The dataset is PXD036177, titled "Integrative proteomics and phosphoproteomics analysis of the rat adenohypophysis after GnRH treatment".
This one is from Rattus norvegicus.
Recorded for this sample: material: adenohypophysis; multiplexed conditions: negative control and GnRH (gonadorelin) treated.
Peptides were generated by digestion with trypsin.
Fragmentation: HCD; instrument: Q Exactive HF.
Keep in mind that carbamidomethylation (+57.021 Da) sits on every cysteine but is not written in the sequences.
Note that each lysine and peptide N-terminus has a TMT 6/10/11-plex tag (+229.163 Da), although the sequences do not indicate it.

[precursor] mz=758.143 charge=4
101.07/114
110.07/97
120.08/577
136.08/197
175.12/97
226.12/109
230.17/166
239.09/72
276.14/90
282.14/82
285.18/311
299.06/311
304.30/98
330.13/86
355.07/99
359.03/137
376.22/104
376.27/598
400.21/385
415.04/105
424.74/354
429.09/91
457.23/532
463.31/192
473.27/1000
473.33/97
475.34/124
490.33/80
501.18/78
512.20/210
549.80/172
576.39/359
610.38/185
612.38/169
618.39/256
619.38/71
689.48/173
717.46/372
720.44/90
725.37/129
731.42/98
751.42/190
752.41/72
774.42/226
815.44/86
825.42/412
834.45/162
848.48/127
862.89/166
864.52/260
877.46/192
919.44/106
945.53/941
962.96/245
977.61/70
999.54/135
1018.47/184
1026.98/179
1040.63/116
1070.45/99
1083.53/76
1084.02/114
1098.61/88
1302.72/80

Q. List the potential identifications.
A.
#1 FIQVFLQSICDGERDENHPNLIR 0.99

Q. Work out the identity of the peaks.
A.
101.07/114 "imm(Q)"
110.07/97 "imm(H)"
120.08/577 "imm(F)"
136.08/197 "?"
175.12/97 "y1"
226.12/109 "?"
230.17/166 "tag ion"
239.09/72 "?"
276.14/90 "?"
282.14/82 "?"
285.18/311 "?"
299.06/311 "?"
304.30/98 "?"
330.13/86 "?"
355.07/99 "?"
359.03/137 "?"
376.22/104 "?"
376.27/598 "?"
400.21/385 "?"
415.04/105 "?"
424.74/354 "?"
429.09/91 "?"
457.23/532 "?"
463.31/192 "?"
473.27/1000 "?"
473.33/97 "?"
475.34/124 "?"
490.33/80 "b2"
501.18/78 "?"
512.20/210 "?"
549.80/172 "?"
576.39/359 "?"
610.38/185 "?"
612.38/169 "y5"
618.39/256 "b3"
619.38/71 "?"
689.48/173 "?"
717.46/372 "b4"
720.44/90 "?"
725.37/129 "y12++"
731.42/98 "?"
751.42/190 "?"
752.41/72 "?"
774.42/226 "?"
815.44/86 "?"
825.42/412 "?"
834.45/162 "?"
848.48/127 "?"
862.89/166 "y14++"
864.52/260 "b5"
877.46/192 "?"
919.44/106 "y15++"
945.53/941 "?"
962.96/245 "y16++"
977.61/70 "b6"
999.54/135 "?"
1018.47/184 "y17-NH3++"
1026.98/179 "y17++"
1040.63/116 "?"
1070.45/99 "?"
1083.53/76 "y18++"
1084.02/114 "y18++ isotope"
1098.61/88 "?"
1302.72/80 "?"